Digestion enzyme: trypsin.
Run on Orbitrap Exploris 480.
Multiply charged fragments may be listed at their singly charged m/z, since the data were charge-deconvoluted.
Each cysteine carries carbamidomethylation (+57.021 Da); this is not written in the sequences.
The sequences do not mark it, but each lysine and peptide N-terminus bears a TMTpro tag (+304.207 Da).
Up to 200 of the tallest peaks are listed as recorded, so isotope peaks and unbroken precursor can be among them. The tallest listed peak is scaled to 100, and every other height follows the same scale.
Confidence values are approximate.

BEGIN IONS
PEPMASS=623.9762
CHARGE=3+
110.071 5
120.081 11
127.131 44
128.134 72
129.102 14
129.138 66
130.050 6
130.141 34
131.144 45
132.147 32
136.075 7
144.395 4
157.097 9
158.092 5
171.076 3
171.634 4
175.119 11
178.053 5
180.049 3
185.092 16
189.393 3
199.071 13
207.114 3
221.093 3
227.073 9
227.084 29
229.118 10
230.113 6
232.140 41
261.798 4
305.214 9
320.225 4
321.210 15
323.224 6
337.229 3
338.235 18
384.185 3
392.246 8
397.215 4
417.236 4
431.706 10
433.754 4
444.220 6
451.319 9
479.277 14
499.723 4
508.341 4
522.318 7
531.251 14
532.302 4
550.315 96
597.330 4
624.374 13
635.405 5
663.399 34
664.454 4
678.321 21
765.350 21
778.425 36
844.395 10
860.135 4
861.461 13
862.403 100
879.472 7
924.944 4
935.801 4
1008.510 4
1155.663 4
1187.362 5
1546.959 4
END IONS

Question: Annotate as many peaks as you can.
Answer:
120.081: F immonium
127.131: reporter ion
128.134: reporter ion
129.138: reporter ion
130.141: reporter ion
131.144: reporter ion
132.147: reporter ion
157.097: internal PS-CO
158.092: y1-NH3
175.119: y1
185.092: internal PS
229.118: internal ID
232.140: y2
305.214: intact tag
392.246: b1
431.706: y8++
444.220: y4
479.277: b2
522.318: a3
531.251: y5
532.302: b3-H2O
550.315: b3
635.405: a4
663.399: b4
678.321: y6
765.350: y7
778.425: b5
844.395: y8-H2O
861.461: b6-H2O
862.403: y8
879.472: b6
1008.510: b7

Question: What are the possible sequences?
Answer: SSAIDTEPSFSPDGR - confident